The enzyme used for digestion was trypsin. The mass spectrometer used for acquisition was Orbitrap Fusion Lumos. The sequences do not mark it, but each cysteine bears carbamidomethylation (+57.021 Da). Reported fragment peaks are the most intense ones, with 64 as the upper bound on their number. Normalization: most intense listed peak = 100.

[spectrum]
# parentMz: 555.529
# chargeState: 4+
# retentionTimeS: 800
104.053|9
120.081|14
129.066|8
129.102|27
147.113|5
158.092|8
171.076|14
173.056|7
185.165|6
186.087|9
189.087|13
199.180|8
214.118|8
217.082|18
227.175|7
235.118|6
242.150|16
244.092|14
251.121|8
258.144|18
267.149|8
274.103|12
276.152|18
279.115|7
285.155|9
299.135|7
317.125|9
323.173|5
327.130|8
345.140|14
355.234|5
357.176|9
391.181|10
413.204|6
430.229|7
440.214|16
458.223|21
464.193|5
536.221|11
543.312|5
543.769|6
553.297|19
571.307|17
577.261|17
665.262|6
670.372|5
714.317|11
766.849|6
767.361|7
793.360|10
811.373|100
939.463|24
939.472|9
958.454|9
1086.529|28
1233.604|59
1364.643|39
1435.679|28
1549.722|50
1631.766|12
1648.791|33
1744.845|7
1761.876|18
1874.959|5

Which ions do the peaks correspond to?
147.113: y1
276.152: y2
391.181: y3
577.261: y4
714.317: y5
811.373: y6
939.472: y7
1086.529: y8
543.769: y8^2
1233.604: y9
1364.643: y10
1435.679: y11
1549.722: y12
1648.791: y13
1761.876: y14
1874.959: y15
217.082: b2
274.103: b3
345.140: b4
458.223: b5
571.307: b6
670.372: b7
129.102: y1-H2O
258.144: y2-H2O
793.360: y6-H2O
766.849: y12-NH3^2
1631.766: y13-NH3
1744.845: y14-NH3
327.130: b4-H2O
440.214: b5-H2O
553.297: b6-H2O
189.087: a2
430.229: a5
543.312: a6
129.066: internal GA
158.092: internal NA-CO
173.056: internal DG
186.087: internal NA
199.180: internal LL-CO
214.118: internal VN
227.175: internal LL
235.118: internal PH
242.150: internal GAL
244.092: internal DGA
251.121: internal MF-CO
279.115: internal MF
285.155: internal VNA
317.125: internal NAM
355.234: internal GALL
357.176: internal DGAL
464.193: internal NAMF
536.221: internal PHWD
665.262: internal PHWDE
104.053: immonium M
120.081: immonium F

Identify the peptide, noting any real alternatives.
TDGALLVNAMFFKPHWDEK (high, 99%)

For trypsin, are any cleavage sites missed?
No site was missed.

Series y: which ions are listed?
y1, y2, y3, y4, y5, y6, y7, y8, y9, y10, y11, y12, y13, y14 and y15.

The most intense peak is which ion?
The ion at m/z 811.373 is y6, corresponding to the last 6 residues (PHWDEK), charge 1+.